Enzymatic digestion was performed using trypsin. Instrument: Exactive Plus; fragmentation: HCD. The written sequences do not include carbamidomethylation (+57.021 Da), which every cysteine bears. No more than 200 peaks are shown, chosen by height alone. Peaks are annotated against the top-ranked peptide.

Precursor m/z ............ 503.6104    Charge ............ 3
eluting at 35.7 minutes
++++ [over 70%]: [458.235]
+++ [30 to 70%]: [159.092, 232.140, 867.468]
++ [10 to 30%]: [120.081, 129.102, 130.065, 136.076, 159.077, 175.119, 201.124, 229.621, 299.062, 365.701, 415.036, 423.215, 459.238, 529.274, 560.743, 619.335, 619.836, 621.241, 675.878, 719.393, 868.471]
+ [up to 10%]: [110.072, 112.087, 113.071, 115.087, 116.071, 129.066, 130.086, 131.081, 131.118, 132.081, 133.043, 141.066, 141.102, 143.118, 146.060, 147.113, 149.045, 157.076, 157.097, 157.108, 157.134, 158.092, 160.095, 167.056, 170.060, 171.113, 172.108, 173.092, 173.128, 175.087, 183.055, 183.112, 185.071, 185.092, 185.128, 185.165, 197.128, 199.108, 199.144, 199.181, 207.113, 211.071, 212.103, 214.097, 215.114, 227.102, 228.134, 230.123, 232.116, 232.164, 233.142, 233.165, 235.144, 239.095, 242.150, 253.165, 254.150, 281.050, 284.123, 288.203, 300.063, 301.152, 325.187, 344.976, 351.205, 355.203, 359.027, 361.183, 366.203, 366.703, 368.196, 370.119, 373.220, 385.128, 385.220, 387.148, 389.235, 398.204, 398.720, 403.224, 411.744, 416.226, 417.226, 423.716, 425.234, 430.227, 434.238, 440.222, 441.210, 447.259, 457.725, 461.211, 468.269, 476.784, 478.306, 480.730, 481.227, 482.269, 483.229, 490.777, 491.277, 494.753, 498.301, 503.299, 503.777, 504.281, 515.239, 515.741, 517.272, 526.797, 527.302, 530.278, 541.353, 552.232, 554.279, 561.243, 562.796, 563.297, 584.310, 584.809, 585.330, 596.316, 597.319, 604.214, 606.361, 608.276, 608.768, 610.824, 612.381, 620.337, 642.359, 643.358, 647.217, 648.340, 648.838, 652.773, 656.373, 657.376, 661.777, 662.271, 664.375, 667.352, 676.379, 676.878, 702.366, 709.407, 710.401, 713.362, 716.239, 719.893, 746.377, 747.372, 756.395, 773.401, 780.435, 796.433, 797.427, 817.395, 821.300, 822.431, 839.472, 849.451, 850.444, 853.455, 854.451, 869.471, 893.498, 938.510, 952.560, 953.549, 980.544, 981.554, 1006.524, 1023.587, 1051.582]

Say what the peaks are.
{"175.119": "y1", "232.140": "y2", "361.183": "y3", "458.235": "y4", "229.621": "y4++", "529.274": "y5", "642.359": "y6", "756.395": "y7", "853.455": "y8", "562.796": "y10++", "619.335": "y11++", "675.878": "y12++", "719.393": "y13++", "159.077": "b2", "656.373": "b6", "867.468": "b8", "434.238": "b8++", "980.544": "b9", "490.777": "b9++", "1051.582": "b10", "157.108": "y1-H2O", "158.092": "y1-NH3", "215.114": "y2-NH3", "440.222": "y4-H2O", "441.210": "y4-NH3", "554.279": "y10-NH3++", "610.824": "y11-NH3++", "141.066": "b2-H2O", "254.150": "b3-H2O", "849.451": "b8-H2O", "850.444": "b8-NH3", "425.234": "b8-H2O++", "482.269": "b9-NH3++", "131.081": "a2", "839.472": "a8", "952.560": "a9", "157.134": "internal LA-CO", "173.128": "internal SI-CO", "183.112": "internal SI-H2O", "185.128": "internal LA", "199.108": "internal PE-CO", "201.124": "internal SI", "212.103": "internal PN", "227.102": "internal PE", "228.134": "internal NL", "284.123": "internal PEG", "325.187": "internal PNL", "385.220": "internal IRD", "483.229": "internal RDPN", "498.301": "internal IIRD", "112.087": "imm(R-NH3)", "230.123": "y4++ isotope", "233.142": "y2 isotope", "459.238": "y4 isotope", "491.277": "b9++ isotope", "530.278": "y5 isotope", "563.297": "y10++ isotope", "619.836": "y11++ isotope", "620.337": "y11++ 2nd isotope", "643.358": "y6 isotope", "657.376": "b6 isotope", "676.379": "y12++ isotope", "676.878": "y12++ 2nd isotope", "719.893": "y13++ isotope", "854.451": "y8 isotope", "868.471": "b8 isotope", "869.471": "b8 2nd isotope", "981.554": "b9 isotope"}

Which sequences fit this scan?
#1 ASIIRDPNLAPEGR (prob. 0.99)

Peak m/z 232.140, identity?
At m/z 232.140 the ion is y2, which denotes the last 2 residues (GR), charge 1+.